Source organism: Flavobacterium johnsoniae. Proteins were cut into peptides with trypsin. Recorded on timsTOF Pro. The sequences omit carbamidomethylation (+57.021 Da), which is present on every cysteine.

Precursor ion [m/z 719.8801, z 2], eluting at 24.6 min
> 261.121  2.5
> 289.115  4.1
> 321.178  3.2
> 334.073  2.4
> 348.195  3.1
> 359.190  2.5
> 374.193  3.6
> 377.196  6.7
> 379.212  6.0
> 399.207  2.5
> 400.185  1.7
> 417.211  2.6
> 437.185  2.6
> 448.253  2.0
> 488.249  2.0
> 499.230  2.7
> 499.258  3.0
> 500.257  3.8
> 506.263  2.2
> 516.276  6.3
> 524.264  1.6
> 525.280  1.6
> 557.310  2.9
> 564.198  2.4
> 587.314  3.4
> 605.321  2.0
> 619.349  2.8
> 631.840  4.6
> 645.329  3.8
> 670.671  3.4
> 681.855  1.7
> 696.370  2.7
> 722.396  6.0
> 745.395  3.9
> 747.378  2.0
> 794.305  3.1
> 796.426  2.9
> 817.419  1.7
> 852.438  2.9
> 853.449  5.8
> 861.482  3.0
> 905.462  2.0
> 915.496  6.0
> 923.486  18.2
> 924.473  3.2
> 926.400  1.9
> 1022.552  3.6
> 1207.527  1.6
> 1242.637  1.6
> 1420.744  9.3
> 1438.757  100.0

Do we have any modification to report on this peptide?
Negative.

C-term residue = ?
Lysine [K].

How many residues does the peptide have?
The peptide is 14 residues long.

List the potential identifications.
SNSKVAGTAVFTEK
Match confidence: 99%

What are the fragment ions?
a3 = 261.121; b3 = 289.115; VFT internal = 348.195; y3-H2O = 359.190; y3 = 377.196; b4-H2O = 399.207; b4-NH3 = 400.185; b4 = 417.211; b5-NH3 = 499.258; y4-H2O = 506.263; b5 = 516.276; y4 = 524.264; b6 = 587.314; y5-H2O = 605.321; y12^2+ = 619.349; b8 = 745.395; y8 = 852.438; y9-H2O = 905.462; b10 = 915.496; y9 = 923.486; y10 = 1022.552; precursor = 1438.757

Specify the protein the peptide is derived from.
Superoxide dismutase [Cu-Zn] (SAMN05444388_102317, A0A1M6XA51), residues 38 to 51.

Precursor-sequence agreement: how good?
We calculate m/z 719.8805, so the error is -0.5 ppm.